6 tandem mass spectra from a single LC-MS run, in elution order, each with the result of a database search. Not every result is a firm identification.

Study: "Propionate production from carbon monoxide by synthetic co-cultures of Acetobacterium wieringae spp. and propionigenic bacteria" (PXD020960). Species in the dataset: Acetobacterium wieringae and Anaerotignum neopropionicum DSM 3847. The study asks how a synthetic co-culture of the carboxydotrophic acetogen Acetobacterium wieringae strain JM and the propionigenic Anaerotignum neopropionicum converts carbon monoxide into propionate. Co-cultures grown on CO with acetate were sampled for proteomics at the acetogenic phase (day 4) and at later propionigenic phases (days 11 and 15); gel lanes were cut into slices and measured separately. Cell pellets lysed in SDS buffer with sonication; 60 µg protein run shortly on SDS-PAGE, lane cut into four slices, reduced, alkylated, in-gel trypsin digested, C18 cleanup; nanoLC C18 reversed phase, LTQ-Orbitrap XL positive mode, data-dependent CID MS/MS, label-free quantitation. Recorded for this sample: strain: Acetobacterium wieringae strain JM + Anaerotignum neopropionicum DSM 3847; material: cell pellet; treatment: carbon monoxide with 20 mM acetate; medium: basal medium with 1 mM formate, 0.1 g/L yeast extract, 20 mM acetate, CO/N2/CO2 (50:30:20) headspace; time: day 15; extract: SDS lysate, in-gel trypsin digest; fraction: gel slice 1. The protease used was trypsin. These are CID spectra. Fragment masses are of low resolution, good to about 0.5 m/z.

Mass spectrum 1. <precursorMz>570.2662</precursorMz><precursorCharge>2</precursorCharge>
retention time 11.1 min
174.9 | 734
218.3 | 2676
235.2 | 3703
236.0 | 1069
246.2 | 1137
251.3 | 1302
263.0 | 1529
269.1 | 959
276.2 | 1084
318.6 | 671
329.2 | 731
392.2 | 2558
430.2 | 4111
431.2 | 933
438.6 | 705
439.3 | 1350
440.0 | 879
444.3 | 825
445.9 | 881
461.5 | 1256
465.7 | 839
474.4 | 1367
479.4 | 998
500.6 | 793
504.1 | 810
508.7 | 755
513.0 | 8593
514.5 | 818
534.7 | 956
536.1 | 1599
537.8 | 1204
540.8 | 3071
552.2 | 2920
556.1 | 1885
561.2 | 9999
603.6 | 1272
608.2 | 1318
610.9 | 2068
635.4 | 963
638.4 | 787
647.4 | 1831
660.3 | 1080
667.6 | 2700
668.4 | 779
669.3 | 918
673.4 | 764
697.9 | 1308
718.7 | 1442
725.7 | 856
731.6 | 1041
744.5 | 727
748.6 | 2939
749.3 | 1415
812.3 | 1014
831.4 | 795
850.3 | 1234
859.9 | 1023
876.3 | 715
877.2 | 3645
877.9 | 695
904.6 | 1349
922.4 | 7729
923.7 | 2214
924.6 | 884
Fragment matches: 218.3 [y_2]; 748.6 [y_7]; 877.2 [y_8]; 439.3 [y_8++]; 513.0 [y_9++]; 392.2 [b_3]; 536.1 [b_5]; 922.4 [b_8]; 329.2 [y_3-H2O]; 673.4 [y_6-H2O]; 647.4 [b_6-NH3]; 235.2 [a_2]; 561.2 [prec-H2O++]
Top candidate: DFEGSKEEAK, 0.50

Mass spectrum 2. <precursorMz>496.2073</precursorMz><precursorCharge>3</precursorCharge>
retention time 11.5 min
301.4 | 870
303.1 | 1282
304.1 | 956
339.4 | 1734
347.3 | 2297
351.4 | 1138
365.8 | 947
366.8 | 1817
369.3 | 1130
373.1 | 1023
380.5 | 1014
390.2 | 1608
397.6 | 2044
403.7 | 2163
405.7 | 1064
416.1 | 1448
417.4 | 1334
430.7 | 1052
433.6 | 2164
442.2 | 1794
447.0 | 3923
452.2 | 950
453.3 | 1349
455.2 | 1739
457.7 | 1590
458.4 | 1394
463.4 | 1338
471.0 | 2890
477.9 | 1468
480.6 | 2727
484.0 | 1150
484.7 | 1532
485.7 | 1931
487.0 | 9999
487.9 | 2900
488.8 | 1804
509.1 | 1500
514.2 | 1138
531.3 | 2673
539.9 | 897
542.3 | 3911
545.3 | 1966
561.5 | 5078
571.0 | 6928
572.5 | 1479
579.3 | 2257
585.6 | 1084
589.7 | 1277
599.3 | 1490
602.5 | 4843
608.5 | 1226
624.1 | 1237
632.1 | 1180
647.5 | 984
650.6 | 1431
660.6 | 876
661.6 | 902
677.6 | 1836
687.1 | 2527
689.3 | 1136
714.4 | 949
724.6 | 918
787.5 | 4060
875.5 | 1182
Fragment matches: 347.3 [y_3]; 339.4 [y_6++]; 403.7 [y_7++]; 405.7 [b_7++]; 485.7 [b_8++]; 514.2 [b_9++]; 571.0 [b_10++]; 599.3 [b_11++]
Top candidate: AHDENNEC(cam)GIGDR, 0.30

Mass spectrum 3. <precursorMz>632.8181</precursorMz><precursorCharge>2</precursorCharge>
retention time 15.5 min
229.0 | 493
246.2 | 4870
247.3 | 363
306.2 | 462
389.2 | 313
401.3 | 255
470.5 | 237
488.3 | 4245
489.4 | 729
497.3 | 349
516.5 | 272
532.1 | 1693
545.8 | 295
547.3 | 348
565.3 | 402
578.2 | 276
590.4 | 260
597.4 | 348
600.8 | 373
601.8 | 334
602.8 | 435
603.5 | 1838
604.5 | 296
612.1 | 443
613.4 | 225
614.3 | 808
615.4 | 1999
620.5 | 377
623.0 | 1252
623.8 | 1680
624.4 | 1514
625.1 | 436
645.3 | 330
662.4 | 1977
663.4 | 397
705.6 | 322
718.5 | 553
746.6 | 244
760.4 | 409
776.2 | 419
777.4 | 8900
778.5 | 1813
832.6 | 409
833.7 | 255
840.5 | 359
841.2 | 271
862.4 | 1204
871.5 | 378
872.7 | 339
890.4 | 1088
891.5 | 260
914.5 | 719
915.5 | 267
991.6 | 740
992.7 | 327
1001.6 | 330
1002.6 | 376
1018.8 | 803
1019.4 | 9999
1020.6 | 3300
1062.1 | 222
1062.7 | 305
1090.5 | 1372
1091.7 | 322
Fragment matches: no assignments
Top candidate: no confident match

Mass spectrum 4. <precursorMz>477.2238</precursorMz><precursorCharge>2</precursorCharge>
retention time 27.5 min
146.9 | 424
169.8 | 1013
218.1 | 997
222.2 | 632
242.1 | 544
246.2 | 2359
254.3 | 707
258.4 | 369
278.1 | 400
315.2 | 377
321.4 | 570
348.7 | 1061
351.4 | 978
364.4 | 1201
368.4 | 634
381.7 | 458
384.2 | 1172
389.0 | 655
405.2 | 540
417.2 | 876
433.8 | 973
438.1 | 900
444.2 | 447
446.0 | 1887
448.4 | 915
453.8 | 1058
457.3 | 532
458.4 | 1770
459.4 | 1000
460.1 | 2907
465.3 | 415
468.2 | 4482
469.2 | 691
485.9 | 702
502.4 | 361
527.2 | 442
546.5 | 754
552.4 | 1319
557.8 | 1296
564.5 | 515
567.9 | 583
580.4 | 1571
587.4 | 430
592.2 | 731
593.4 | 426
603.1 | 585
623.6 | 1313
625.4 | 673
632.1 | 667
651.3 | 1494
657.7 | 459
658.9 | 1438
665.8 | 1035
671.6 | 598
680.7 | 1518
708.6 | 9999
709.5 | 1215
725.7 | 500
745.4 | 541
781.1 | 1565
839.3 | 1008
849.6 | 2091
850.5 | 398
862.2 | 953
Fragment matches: 351.4 [y_3]; 708.6 [y_6]; 839.3 [y_7]; 246.2 [b_2]; 457.3 [b_4-NH3]; 218.1 [a_2]; 468.2 [prec-H2O++]; 709.5 [y_6 isotope]
Top candidate: NMDIEGFK, 0.50

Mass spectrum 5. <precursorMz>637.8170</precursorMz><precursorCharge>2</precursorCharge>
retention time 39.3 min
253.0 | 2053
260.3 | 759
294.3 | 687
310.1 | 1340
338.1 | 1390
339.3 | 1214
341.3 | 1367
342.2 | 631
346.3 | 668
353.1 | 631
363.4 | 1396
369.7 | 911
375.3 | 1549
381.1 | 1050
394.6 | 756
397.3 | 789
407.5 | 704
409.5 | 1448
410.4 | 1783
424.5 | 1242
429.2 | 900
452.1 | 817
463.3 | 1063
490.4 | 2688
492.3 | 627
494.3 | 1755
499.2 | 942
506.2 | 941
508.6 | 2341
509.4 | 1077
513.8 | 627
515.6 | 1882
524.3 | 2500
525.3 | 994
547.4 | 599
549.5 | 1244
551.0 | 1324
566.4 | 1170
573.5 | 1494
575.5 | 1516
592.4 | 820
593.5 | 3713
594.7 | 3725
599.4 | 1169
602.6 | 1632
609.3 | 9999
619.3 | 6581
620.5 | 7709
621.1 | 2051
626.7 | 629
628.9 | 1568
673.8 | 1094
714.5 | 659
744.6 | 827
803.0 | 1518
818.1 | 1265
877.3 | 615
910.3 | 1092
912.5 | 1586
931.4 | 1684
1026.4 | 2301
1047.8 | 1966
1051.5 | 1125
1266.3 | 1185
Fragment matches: no assignments
Top candidate: no peptide assigned

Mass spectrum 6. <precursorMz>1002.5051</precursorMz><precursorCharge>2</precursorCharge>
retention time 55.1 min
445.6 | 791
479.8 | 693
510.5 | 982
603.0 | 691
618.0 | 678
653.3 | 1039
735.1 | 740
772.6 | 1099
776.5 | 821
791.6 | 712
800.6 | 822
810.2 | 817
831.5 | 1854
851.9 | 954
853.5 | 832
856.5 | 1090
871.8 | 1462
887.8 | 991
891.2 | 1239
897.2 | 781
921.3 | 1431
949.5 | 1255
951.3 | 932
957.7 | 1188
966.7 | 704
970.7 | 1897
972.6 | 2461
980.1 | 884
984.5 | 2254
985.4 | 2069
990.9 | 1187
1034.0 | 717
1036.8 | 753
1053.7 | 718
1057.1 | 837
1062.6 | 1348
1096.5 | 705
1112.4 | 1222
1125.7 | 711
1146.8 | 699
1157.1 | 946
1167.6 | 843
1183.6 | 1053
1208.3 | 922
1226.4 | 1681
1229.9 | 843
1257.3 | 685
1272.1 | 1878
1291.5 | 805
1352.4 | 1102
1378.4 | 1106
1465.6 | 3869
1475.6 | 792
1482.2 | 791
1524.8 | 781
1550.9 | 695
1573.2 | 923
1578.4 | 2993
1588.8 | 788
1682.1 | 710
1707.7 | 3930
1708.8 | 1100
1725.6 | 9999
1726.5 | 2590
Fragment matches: no assignments
Top candidate: no reliable match